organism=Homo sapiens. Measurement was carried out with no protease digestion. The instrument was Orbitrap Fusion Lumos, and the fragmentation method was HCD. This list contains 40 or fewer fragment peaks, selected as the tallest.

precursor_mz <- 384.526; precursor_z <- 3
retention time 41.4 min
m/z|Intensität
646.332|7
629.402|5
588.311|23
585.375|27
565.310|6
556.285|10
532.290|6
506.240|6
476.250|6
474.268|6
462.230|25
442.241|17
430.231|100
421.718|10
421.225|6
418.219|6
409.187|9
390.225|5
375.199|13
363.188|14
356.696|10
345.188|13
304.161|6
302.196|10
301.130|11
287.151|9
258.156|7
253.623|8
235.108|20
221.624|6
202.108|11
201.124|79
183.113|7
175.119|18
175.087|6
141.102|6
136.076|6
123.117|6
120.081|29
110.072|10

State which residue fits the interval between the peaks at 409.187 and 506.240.
The distance between the peaks is 97.053, which fits the residue mass of proline (P), 97.053.

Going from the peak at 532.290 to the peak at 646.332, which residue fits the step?
That is a gap of 114.042, so it matches asparagine (N) (residue mass 114.043).

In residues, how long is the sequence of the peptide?
9 residues in total.

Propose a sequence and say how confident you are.
DLFRNPSM[+15.9949]R 99%

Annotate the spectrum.
y7-CH4SO 2+	430.231
a2	201.124
F immonium	120.081
y7 2+	462.230
y1	175.119
y4-CH4SO	442.241
b6-H2O 2+	363.188
y3-CH4SO	345.188
y5-CH4SO	556.285
y3	409.187
y4 2+	253.623
y2-CH4SO	258.156
b5	646.332
int(FRN)	418.219
b4	532.290
y4-CH4SO 2+	221.624
y4	506.240

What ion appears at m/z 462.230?
Ion: y7 2+. m/z: 462.230. Corresponds to the last 7 residues (FRNPSMR), charge 2+.

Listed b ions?
b4 and b5.

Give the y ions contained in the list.
y1, y3, y4 and y7.

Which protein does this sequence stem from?
Solute carrier family 22 member 10 (SLC22A10, Q63ZE4), residues 339 to 347.